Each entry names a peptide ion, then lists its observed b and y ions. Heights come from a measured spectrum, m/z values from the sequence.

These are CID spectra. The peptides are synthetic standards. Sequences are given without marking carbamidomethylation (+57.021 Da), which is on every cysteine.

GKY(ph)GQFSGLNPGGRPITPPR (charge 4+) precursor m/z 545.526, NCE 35
349.873/29 <y10+++>
369.224/1 <y3>
387.888/8 <y11+++>
424.671/2 <b7++>
425.582/1 <y12+++>
444.590/3 <y13+++>
447.269/2 <y8++>
453.181/1 <b8++>
470.272/4 <y4>
473.600/3 <y14+++>
475.780/5 <y9++>
486.175/1 <b4>
500.565/10 <b14+++>
509.723/6 <b9++>
522.623/4 <y15+++>
524.307/100 <y10++>
532.915/4 <b15+++>
566.745/10 <b10++>
581.328/33 <y11++>
584.316/1 <y17+++>
614.233/2 <b5>
615.271/2 <b11++>
637.870/4 <y12++>
666.381/14 <y13++>
709.897/8 <y14++>
761.302/2 <b6>
783.431/2 <y15++>
848.334/1 <b7>
905.355/1 <b8>
1018.439/3 <b9>
1132.482/2 <b10>

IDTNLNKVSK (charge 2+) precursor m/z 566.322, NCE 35
229.118/17 <b2>
234.145/15 <y2>
330.166/16 <b3>
333.213/13 <y3>
401.743/2 <y7++>
444.209/6 <b4>
449.753/1 <b8++>
452.267/72 <y8++>
493.269/2 <b9++>
509.780/60 <y9++>
557.293/100 <b5>
575.351/11 <y5>
671.336/3 <b6>
799.431/12 <b7>
802.478/17 <y7>
898.499/17 <b8>
903.526/35 <y8>
985.531/12 <b9>
1018.553/8 <y9>

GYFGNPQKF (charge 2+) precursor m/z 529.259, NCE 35
166.086/33 <y1>
221.092/32 <b2>
294.181/40 <y2>
317.171/1 <y5++>
345.682/24 <y6++>
368.160/28 <b3>
419.216/100 <y7++>
422.240/5 <y3>
425.182/20 <b4>
446.719/53 <b8++>
500.748/6 <y8++>
519.293/93 <y4>
539.225/58 <b5>
633.336/22 <y5>
636.278/4 <b6>
690.357/79 <y6>
764.336/55 <b7>
837.425/84 <y7>
892.431/93 <b8>

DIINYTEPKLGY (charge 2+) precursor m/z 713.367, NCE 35
229.118/6 <b2>
239.103/4 <y2>
342.202/6 <b3>
352.187/3 <y3>
456.245/6 <b4>
480.282/4 <y4>
542.769/2 <y9++>
577.334/100 <y5>
599.311/24 <y10++>
619.309/30 <b5>
622.830/5 <b11++>
706.377/2 <y6>
720.356/3 <b6>
807.425/54 <y7>
849.399/27 <b7>
970.488/17 <y8>
1074.547/4 <b9>
1084.531/25 <y9>
1187.631/11 <b10>
1197.615/6 <y10>
1244.652/5 <b11>

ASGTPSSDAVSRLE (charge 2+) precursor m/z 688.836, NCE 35
261.145/3 <y2>
317.146/14 <b4>
417.246/8 <y3>
482.241/1 <y9++>
501.230/2 <b6>
504.278/29 <y4>
530.767/77 <y10++>
558.768/9 <b12++>
581.291/9 <y11++>
588.262/3 <b7>
603.346/12 <y5>
609.802/5 <y12++>
615.310/29 <b13++>
653.318/6 <y13++>
674.383/7 <y6>
703.289/2 <b8>
774.326/2 <b9>
789.410/8 <y7>
873.395/7 <b10>
876.442/10 <y8>
960.427/3 <b11>
963.474/7 <y9>
1060.527/100 <y10>
1116.528/7 <b12>
1218.596/2 <y12>
1229.612/1 <b13>